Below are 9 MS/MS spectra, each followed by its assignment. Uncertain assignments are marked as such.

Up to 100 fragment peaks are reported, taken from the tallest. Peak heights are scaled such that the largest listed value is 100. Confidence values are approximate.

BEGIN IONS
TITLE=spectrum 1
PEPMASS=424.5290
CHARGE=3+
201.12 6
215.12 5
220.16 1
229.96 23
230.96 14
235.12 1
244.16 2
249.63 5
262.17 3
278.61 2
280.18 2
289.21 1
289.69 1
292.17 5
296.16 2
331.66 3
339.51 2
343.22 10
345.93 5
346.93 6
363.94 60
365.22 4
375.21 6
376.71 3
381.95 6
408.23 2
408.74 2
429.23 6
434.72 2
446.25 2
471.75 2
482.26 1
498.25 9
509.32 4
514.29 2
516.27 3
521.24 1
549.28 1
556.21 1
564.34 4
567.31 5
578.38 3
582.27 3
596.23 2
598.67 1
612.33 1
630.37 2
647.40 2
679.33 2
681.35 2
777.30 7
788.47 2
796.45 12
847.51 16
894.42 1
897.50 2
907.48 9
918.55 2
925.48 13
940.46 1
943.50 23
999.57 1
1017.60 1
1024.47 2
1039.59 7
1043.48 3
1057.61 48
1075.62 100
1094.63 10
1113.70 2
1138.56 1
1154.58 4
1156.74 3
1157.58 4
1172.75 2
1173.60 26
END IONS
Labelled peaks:
215.12	b3²⁺
249.63	b4-H3PO4²⁺
262.17	y2-H2O
280.18	y2
289.69	y5-H3PO4²⁺
292.17	b2
429.23	b3
498.25	b4-H3PO4
578.38	y5-H3PO4
596.23	b4
894.42	b7-H3PO4
Candidate: R(+6)EHS(ph)PS(ph)K(+4)EK(+4)
Reliability: 50%
Close rivals: anything else (50%)
Measured neutral mass: 1270.565 Da

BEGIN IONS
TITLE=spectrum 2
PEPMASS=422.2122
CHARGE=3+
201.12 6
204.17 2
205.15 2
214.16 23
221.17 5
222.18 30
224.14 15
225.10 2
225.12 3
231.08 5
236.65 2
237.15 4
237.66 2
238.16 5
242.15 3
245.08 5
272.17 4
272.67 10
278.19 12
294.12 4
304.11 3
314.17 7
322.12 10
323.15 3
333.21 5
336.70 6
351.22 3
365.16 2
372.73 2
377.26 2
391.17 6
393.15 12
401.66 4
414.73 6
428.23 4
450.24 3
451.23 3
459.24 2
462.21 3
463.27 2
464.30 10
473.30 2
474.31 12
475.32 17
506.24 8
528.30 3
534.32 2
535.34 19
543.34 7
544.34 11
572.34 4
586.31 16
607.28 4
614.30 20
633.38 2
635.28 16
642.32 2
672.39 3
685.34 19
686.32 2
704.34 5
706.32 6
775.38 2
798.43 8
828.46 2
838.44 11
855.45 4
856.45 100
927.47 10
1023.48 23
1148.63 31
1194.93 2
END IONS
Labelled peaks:
204.17	y2-H2O
205.15	y2-NH3
214.16	a2
222.18	y2
224.14	b2-H2O
225.12	b2-NH3
242.15	b2
314.17	ALE internal
333.21	y3-H2O
336.70	y6²⁺
351.22	y3
414.73	y8-H3PO4²⁺
451.23	HALE internal
464.30	y4
535.34	y5
672.39	y6
828.46	y8-H3PO4
1023.48	y9
Candidate: QLPS(ph)SHALEAK(+4)
Reliability: 65%
Close rivals: QLPSS(ph)HALEAK(+4) (30%)
The fragments leave the site open.
Source protein: Solute carrier family 35 member F5 (SLC35F5, Q8WV83)
Measured neutral mass: 1263.615 Da

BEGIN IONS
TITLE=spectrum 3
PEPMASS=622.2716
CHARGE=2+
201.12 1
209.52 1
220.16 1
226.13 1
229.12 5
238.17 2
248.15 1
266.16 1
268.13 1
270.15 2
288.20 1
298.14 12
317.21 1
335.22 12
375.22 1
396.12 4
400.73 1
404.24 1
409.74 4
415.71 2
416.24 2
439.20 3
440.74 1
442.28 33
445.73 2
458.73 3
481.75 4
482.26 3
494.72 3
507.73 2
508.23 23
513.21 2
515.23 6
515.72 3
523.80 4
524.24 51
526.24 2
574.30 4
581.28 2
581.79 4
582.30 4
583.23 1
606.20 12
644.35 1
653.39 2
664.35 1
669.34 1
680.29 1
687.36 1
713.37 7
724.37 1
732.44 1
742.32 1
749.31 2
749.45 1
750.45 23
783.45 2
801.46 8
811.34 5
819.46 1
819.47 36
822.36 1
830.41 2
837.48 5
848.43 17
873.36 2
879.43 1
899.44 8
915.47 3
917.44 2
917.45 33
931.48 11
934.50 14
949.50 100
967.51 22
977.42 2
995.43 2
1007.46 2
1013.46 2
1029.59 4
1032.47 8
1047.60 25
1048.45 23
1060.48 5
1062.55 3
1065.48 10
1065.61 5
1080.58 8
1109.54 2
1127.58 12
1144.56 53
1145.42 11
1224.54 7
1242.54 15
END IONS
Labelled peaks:
201.12	a2
220.16	y2-H2O
229.12	b2
238.17	y2
298.14	b3-H3PO4
317.21	y3-H2O
335.22	y3
396.12	b3
404.24	y4-H3PO4
415.71	y7-H2O²⁺
644.35	b6-H3PO4
653.39	y6-H3PO4
664.35	y5
742.32	b6
750.45	y7-H3PO4
811.34	b7-H3PO4
830.41	y7-H2O
848.43	y7
917.45	y8-H3PO4
995.43	b9-H3PO4
1032.47	y9-H3PO4
Candidate: LDS(ph)PSR(+6)S(ph)PSK(+4)
Reliability: 99%
Close rivals: none in contention
Mods: phosphorylation on S3, a heavy SILAC label on R6, phosphorylation on S7 and a SILAC label on K10
Mass error: -0.4 ppm
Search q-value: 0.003
Source protein: Phospholipid transfer protein C2CD2L (C2CD2L, O14523)
Measured neutral mass: 1242.529 Da

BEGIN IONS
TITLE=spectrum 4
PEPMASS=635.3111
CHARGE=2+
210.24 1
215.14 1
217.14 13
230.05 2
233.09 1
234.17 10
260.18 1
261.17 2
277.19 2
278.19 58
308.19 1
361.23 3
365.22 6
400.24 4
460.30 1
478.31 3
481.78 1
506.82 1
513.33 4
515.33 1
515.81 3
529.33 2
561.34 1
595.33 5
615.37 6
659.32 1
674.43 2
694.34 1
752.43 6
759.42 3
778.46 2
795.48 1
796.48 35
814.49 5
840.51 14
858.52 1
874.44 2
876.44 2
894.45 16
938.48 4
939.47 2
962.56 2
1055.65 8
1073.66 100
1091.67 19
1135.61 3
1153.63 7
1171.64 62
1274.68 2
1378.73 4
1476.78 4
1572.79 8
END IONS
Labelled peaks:
217.14	b2-NH3
234.17	b2
260.18	y2-H2O
261.17	y2-NH3
278.19	y2
361.23	y3-H3PO4
400.24	b4-H3PO4
460.30	y4-H3PO4
513.33	b5-H3PO4
561.34	y5-H3PO4
659.32	y5
674.43	y6-H3PO4
694.34	b6-H2O
894.45	b8-H3PO4
938.48	y8-H3PO4
Candidate: AR(+6)PS(ph)LTVT(ph)PR(+6)
Reliability: 80%
Close rivals: AR(+6)PS(ph)LT(ph)VTPR(+6) (20%)
The fragments leave the site open.
Source protein: Serine/threonine-protein kinase haspin (HASPIN, Q8TF76)
Measured neutral mass: 1268.608 Da

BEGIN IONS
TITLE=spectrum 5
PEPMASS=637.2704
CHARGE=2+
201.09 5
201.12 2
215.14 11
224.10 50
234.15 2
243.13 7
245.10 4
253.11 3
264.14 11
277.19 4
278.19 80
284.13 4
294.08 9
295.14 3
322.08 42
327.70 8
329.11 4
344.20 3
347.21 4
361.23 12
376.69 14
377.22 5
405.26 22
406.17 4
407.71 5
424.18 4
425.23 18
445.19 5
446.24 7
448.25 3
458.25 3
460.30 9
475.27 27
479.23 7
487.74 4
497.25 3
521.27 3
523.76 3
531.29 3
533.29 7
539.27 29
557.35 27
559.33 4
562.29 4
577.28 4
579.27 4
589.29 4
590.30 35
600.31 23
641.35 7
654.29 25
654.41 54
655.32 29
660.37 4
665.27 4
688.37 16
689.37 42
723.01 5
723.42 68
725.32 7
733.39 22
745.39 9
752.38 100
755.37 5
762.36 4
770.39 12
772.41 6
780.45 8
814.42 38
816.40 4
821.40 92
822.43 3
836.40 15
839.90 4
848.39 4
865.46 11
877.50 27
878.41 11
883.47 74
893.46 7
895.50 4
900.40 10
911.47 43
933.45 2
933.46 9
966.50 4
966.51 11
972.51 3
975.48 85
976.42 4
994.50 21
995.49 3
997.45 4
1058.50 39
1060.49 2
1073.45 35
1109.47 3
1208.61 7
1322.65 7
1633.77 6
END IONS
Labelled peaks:
201.09	b2
278.19	y2
322.08	PGS(ph) internal
327.70	y6-H3PO4²⁺
347.21	y3-H3PO4
376.69	y6²⁺
424.18	b5-H3PO4
445.19	y3
460.30	y4-H3PO4
523.76	y10-H3PO4²⁺
557.35	y5-H3PO4
654.41	y6-H3PO4
655.32	y5
752.38	y6
821.40	y7-H3PO4
878.41	y8-H3PO4
975.48	y9-H3PO4
1073.45	y9
Candidate: EAPGS(ph)PPLS(ph)PR(+6)
Reliability: 99%
Close rivals: none in contention
Mods: phosphorylation on S5, phosphorylation on S9 and a heavy SILAC label on R11
Mass error: +1.1 ppm
Source protein: B-cell CLL/lymphoma 9-like protein (BCL9L, Q86UU0)
Measured neutral mass: 1272.526 Da

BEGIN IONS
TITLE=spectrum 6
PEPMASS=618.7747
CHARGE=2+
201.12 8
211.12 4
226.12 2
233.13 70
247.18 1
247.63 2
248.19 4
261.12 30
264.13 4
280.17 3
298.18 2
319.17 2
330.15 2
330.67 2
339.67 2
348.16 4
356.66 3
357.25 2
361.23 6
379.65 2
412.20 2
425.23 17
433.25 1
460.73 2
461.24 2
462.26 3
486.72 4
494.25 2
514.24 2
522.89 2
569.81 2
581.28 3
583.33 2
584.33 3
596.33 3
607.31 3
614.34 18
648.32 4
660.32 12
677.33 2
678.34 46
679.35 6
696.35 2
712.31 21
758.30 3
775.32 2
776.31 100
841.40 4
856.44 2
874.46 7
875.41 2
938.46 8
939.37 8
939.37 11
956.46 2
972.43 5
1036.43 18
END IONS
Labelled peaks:
201.12	b2
233.13	PY-CO internal
261.12	PY internal
280.17	b3-H2O
298.18	b3
330.15	SPY-H2O internal
339.67	y6-H3PO4²⁺
348.16	SPY internal
361.23	y3-CH4SO
379.65	y6-H2O²⁺
425.23	y3
433.25	a4
461.24	b4
494.25	y4-H3PO4
581.28	y5-H3PO4
678.34	y6-H3PO4
712.31	y6-CH4SO
758.30	y6-H2O
776.31	y6
841.40	y7-H3PO4
938.46	y8-H3PO4
939.37	y7
972.43	y8-CH4SO
1036.43	y8
Candidate: LSPYPSS(ph)PM(ox)R(+6)
Reliability: 95%
Close rivals: none in contention
Mods: phosphorylation on S7, oxidation on M9 and a heavy SILAC label on R10
Mass error: -0.4 ppm
Source protein: WD repeat-containing protein 47 (WDR47, O94967)
Measured neutral mass: 1235.535 Da

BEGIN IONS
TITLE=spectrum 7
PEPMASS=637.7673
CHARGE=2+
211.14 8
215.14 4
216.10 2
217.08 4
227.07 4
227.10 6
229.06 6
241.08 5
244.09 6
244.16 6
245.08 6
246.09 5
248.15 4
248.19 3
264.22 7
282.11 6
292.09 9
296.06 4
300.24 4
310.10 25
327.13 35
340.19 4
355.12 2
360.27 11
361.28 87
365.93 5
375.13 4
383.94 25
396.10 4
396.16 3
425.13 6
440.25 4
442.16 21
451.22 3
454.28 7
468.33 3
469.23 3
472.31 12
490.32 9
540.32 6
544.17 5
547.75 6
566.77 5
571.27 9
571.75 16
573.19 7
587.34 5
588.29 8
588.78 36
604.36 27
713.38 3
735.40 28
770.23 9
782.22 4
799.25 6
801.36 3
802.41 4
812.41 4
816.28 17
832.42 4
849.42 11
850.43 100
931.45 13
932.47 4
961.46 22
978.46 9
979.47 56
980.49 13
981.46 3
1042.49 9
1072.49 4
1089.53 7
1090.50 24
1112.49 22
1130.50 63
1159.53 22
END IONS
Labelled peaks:
211.14	PL internal
216.10	NE-CO internal
217.08	ED-CO internal
227.07	ED-H2O internal
227.10	EP internal
244.09	NE internal
245.08	ED internal
246.09	MN internal
264.22	y2
296.06	b2
327.13	b3-H3PO4
340.19	EPL internal
361.28	y3
375.13	MNE internal
442.16	b4-H3PO4
472.31	y4-H2O
490.32	y4
573.19	b5-H3PO4
587.34	y5-NH3
588.78	p-H3PO4²⁺
604.36	y5
735.40	y6
816.28	b7-H3PO4
832.42	y7-H2O
850.43	y7
961.46	y8-H2O
979.47	y8
1090.50	y9-NH3
Candidate: S(ph)QEDMNEPLK(+4)
Reliability: 99%
Close rivals: none in contention
Mods: phosphorylation on S1 and a SILAC label on K10
Mass error: +0.1 ppm
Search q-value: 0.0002
Source protein: CLIP-associating protein 2 (CLASP2, O75122)
Measured neutral mass: 1273.520 Da

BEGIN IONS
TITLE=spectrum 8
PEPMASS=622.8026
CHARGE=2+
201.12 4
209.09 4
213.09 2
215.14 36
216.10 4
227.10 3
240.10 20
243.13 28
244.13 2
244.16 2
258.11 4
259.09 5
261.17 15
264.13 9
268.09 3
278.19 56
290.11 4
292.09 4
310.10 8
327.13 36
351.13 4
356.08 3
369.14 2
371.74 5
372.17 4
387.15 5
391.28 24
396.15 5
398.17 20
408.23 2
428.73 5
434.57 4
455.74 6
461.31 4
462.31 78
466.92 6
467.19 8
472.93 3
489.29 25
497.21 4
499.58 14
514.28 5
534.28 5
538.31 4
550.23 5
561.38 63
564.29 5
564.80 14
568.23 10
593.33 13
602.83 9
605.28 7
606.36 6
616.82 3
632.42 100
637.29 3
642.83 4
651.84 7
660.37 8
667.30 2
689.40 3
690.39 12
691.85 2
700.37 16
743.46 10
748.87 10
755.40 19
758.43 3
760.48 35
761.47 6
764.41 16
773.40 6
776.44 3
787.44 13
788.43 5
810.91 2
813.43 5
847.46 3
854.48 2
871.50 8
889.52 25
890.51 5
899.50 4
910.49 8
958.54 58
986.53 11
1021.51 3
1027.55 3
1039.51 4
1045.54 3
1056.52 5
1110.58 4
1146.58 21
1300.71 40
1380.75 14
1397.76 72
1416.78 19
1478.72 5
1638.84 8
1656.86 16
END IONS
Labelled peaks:
258.11	b3-H3PO4
261.17	y2-NH3
278.19	y2
356.08	b3
387.15	b4-H3PO4
391.28	y3
462.31	y4
561.38	y5
632.42	y6
743.46	y7-NH3
760.48	y7
871.50	y8-H2O
889.52	y8
958.54	y9-H3PO4
1056.52	y9
Candidate: TSS(ph)EQAVALPR(+6)
Reliability: 98%
Close rivals: none in contention
Mods: phosphorylation on S3 and a heavy SILAC label on R11
Mass error: +0.1 ppm
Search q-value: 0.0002
Source protein: Nuclear factor of activated T-cells, cytoplasmic 4 (NFATC4, Q14934)
Measured neutral mass: 1243.591 Da

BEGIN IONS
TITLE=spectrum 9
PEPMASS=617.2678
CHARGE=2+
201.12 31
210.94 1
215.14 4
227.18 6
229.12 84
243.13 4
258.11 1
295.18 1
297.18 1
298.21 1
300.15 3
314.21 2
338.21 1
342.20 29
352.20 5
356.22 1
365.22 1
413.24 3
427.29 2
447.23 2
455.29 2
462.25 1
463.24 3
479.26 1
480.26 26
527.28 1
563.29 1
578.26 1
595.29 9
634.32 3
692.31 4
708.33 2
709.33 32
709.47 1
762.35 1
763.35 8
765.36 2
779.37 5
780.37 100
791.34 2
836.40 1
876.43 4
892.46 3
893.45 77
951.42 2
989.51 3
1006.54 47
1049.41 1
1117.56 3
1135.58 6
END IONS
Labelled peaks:
300.15	b3
365.22	y3
563.29	y5-H3PO4
634.32	y6-H3PO4
765.36	y7-H3PO4
836.40	y8-H3PO4
951.42	y9-H3PO4
1049.41	y9
Candidate: LADAMAES(ph)PSR(+6)
Reliability: 85%
Close rivals: anything else (15%)
Mods: phosphorylation on S8 and a heavy SILAC label on R11
Mass error: +0.5 ppm
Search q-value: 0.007
Source protein: BCAS3 microtubule associated cell migration factor (BCAS3, Q9H6U6)
Measured neutral mass: 1232.521 Da

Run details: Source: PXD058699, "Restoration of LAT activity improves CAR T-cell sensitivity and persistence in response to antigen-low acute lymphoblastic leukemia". Taxon: Homo sapiens. Protease used: trypsin. Mass spectrometer used: Q Exactive HF-X. Processing: isotope clusters collapsed and converted to charge 1; other peaks left as measured.